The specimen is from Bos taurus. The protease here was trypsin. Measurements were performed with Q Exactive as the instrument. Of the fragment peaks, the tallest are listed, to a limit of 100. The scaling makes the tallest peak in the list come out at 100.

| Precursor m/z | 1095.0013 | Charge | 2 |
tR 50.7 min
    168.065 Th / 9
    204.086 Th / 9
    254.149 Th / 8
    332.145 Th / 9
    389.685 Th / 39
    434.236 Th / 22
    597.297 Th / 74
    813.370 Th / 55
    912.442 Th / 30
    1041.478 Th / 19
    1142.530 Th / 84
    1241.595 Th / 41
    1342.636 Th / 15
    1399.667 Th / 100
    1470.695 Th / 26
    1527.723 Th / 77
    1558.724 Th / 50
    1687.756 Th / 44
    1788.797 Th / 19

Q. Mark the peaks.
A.
434.24	y4
597.30	y5
813.37	y7
912.44	y8
1041.48	y9
1142.53	y10
1241.60	y11
1342.64	y12
1399.67	y13
1470.70	y14
1527.72	y15
1687.76	y16
1788.80	y17
254.15	b3-H2O
332.15	internal TET

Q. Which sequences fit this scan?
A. GLTETC[+57.0215]GAGTVTEVTDYTTGR, probability 99%

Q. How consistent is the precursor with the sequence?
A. The deviation from the calculated m/z of 1095.0050 is -3.4 ppm.

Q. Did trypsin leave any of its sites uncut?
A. No, none.

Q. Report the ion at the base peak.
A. m/z 1399.667, ion y13, the last 13 residues (GTVTEVTDYTTGR), charge 1+.

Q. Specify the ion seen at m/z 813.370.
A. The m/z 813.370 peak is y7, meaning the last 7 residues (TDYTTGR), charge 1+.